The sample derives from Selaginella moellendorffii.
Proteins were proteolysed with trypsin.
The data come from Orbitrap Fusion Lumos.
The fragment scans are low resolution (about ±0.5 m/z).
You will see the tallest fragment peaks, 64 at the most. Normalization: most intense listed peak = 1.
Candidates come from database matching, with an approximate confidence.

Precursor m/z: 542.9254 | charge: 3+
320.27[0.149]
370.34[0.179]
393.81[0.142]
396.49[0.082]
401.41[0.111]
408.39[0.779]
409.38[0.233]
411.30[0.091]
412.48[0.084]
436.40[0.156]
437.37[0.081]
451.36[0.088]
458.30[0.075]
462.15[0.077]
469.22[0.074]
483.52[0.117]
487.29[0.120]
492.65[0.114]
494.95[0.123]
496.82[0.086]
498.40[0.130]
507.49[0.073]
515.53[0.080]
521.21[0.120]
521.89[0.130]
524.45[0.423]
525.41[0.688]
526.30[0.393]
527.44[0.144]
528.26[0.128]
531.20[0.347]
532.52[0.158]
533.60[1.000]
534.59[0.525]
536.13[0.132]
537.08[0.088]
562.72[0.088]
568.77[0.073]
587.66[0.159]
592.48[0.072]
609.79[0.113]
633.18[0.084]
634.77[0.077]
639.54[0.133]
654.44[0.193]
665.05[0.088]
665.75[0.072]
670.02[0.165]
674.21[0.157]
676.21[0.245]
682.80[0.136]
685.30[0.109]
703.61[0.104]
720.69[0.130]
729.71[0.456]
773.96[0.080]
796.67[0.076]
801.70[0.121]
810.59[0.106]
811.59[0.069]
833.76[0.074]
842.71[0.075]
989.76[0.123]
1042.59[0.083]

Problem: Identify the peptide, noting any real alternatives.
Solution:
1. VYEVATFYSMFNR	95%

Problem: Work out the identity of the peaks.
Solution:
| m/z | ion |
|---|---|
| 436.40 | y3 |
| 487.29 | b8 2+ |
| 521.89 | b9-H2O 2+ |
| 524.45 | y8-H2O 2+ |
| 531.20 | b9 2+ |
| 533.60 | y8 2+ |
| 568.77 | y9 2+ |
| 654.44 | y5 |
| 670.02 | b11 2+ |
| 682.80 | y11 2+ |
| 810.59 | b7 |
| 811.59 | b7 isotope |

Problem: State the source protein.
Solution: NADH dehydrogenase [ubiquinone] flavoprotein 2, mitochondrial (SELMODRAFT_165405, D8QUD2), residues 106 to 118 (shared; other genes: 1).

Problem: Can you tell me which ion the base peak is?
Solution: m/z 533.60 is y8 2+: the last 8 residues (TFYSMFNR), charge 2+.

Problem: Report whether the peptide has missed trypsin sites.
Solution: No.